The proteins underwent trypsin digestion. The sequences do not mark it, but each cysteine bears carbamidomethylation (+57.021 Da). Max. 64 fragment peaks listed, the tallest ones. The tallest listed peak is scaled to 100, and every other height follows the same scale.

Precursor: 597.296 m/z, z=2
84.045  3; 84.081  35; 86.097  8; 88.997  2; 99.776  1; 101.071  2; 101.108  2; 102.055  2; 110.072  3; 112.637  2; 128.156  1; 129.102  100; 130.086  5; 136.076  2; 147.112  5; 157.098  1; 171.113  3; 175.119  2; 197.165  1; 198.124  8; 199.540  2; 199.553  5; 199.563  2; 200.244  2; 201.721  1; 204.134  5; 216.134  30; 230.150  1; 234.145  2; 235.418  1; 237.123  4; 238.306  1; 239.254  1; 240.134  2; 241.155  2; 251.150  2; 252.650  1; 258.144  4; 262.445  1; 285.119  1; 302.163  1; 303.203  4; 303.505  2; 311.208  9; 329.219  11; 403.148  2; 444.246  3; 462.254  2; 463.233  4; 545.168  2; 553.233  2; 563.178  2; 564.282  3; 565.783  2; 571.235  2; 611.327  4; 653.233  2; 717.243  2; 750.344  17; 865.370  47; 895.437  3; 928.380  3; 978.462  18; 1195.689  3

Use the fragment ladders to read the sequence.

The precursor at m/z 597.296 with charge 2+ has a neutral mass of 1192.577 Da.

Take water plus a proton (19.018) as the start and read the y series from the C-terminus:
y1 147.112: +128.094 = K
y2 204.134: +57.022 = G
y3 303.203: +99.069 = V
y4 463.233: +160.030 = C(+57.02)
y5 564.282: +101.049 = T
y? 750.344: +186.062 = a gap that may be W, or A + D, or E + G (this step gives no order)
y? 865.370: +115.026 = a mass that would fit D
y? 978.462: +113.092 = L/I
From the end of the y ladder to the whole peptide (MH+): 215.12 = a gap that may be K + S (this step gives no order)

b ladder from the N-terminus, baseline proton = 1.007:
b2 216.134: +215.127 = a gap that may be K + S (this step gives no order)
b3 329.219: +113.085 = L/I
b4 444.246: +115.027 = a mass that would fit D

Combined: <gap 215.127>L<gap 115.027><gap 186.062>TCVGK. These steps give only the mass of each gap. Any L could be I.

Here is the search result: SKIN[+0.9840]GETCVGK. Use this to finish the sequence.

SK weighs 215.127, for the gap of 215.127.
N[+0.9840] weighs 115.027, for the gap of 115.027.
GE weighs 186.064, for the gap of 186.062.
Total: 1192.576 Da calculated, 1192.577 Da from the precursor.

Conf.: confident, 99%
Ion assignments: 84.045 is imm E-H2O | 84.081 is imm K-NH3 | 86.097 is imm L/I | 101.108 is imm K | 102.055 is imm E | 129.102 is y1-H2O | 130.086 is y1-NH3 | 147.112 is y1 | 157.098 is internal VG | 198.124 is b2-H2O | 204.134 is y2 | 216.134 is b2 | 303.203 is y3 | 311.208 is b3-H2O | 329.219 is b3 | 403.148 is internal N[+0.9840]GET | 444.246 is b4 | 463.233 is y4 | 564.282 is y5 | 750.344 is y7 | 865.370 is y8 | 978.462 is y9